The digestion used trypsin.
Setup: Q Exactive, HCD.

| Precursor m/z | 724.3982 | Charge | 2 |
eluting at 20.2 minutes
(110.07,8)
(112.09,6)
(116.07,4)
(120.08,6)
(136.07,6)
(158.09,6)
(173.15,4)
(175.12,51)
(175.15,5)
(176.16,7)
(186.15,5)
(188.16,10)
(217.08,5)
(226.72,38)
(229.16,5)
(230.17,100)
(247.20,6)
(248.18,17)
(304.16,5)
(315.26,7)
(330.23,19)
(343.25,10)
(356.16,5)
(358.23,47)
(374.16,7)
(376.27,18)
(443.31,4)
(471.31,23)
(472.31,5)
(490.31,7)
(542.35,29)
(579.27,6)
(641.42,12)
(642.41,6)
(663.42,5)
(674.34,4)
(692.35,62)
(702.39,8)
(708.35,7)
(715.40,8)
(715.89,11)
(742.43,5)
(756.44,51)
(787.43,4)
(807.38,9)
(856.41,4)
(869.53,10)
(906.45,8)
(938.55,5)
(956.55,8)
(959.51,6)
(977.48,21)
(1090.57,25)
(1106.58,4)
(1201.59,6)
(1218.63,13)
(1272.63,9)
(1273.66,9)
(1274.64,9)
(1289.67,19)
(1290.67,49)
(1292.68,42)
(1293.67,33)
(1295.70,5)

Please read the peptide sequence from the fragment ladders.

Precursor: m/z 724.3982; charge: 2+; neutral mass: 1446.782 Da.

The y series goes from the C-terminus, and its starting value is water plus a proton (19.018):
y1 175.12: +156.10 = R
y2 304.16: +129.04 = E
y(n) 579.27: +275.11 = possibly F + Q, or M(+15.99) + Q (order not shown)
y(n) 692.35: +113.08 = L/I
y(n) 807.38: +115.03 = D
y(n) 906.45: +99.07 = V
y(n) 977.48: +71.03 = A
y(n) 1090.57: +113.09 = L/I
Final y -> MH+: 357.22 = Q with the terminal +229.16

For the b series, read from the N-terminus and start from a proton (1.007):
b1 358.23: +357.22 = Q with the terminal +229.16
b2 471.31: +113.08 = L/I
b3 542.35: +71.04 = A
b4 641.42: +99.07 = V
b5 756.44: +115.02 = D
b6 869.53: +113.09 = L/I
b7 956.55: +87.02 = S

Between the cleavages of b 956.55 and y 304.16, by the precursor mass: 188.09 = possibly S + T (order not shown)

Result: [+229.1629]-QLAVDLS(188.09 Da)ER, incomplete where a mass is shown. Leu and Ile weigh the same, so both are written L.

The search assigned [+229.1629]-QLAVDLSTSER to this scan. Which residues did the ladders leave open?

188.09 = TS (calculated 188.080)
Peptide mass: 1446.788 Da (calculated).

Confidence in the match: 99%
Fragment matches: 112.09 = immonium R-NH3, 158.09 = y1-NH3+, 175.12 = y1+, 217.08 = SE internal, 230.17 = intact tag, 304.16 = y2+, 330.23 = a1+, 358.23 = b1+, 374.16 = y3-NH3+, 443.31 = a2+, 471.31 = b2+, 472.31 = b2+ 13C, 542.35 = b3+, 579.27 = y5+, 641.42 = b4+, 674.34 = y6-H2O+, 692.35 = y6+, 715.89 = precursor-NH3++, 756.44 = b5+, 807.38 = y7+, 869.53 = b6+, 906.45 = y8+, 938.55 = b7-H2O+, 956.55 = b7+, 977.48 = y9+, 1090.57 = y10+